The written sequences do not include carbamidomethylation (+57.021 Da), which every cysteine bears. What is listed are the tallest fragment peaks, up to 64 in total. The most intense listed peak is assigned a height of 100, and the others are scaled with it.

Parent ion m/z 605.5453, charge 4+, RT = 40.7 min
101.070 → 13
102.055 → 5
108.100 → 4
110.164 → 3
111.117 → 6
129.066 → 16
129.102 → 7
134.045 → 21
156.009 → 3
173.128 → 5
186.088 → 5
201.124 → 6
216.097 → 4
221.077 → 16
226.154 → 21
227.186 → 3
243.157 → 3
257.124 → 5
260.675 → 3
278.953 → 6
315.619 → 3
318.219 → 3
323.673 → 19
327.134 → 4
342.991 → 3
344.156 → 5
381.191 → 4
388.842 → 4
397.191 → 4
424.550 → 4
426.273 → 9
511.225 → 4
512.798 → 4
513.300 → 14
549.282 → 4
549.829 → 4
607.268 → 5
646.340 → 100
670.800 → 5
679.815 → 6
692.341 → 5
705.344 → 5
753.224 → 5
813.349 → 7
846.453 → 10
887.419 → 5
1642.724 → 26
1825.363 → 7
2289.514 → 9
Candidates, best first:
* AGQSQGKEDKEAQESSLPKSLSD - strong, 90%
Chemical formula: C98H163N29O42
Calculated mass: 2418.1510 Da
Matched intensity: 72%
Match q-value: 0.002
Species: Mus musculus
Measured neutral mass: 2418.152 Da
Marked peaks:
101.070 → 13 <a2>
102.055 → 5 <Imm-E>
108.100 → 4 <?>
110.164 → 3 <?>
111.117 → 6 <?>
129.066 → 16 <b2>
129.102 → 7 <?>
134.045 → 21 <y1>
156.009 → 3 <?>
173.128 → 5 <internal SL-CO>
186.088 → 5 <internal GQ>
201.124 → 6 <internal SL>
216.097 → 4 <internal QS>
221.077 → 16 <y2>
226.154 → 21 <internal PK>
227.186 → 3 <?>
243.157 → 3 <?>
257.124 → 5 <b3>
260.675 → 3 <?>
278.953 → 6 <?>
315.619 → 3 <?>
318.219 → 3 <?>
323.673 → 19 <y6++>
327.134 → 4 <?>
342.991 → 3 <?>
344.156 → 5 <b4>
381.191 → 4 <?>
388.842 → 4 <?>
397.191 → 4 <?>
424.550 → 4 <?>
426.273 → 9 <internal SLPK>
511.225 → 4 <b6-H2O>
512.798 → 4 <?>
513.300 → 14 <internal PKSLS>
549.282 → 4 <y5>
549.829 → 4 <?>
607.268 → 5 <?>
646.340 → 100 <y6>
670.800 → 5 <b13-NH3++>
679.815 → 6 <?>
692.341 → 5 <?>
705.344 → 5 <?>
753.224 → 5 <?>
813.349 → 7 <?>
846.453 → 10 <y8>
887.419 → 5 <b17++>
1642.724 → 26 <b16-H2O>
1825.363 → 7 <?>
2289.514 → 9 <?>

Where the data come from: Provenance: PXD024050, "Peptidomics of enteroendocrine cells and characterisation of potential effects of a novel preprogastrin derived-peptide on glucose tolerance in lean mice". Material from Mus musculus was analysed. A protease was not used on the sample before the peptides were measured. Data were collected on Q Exactive.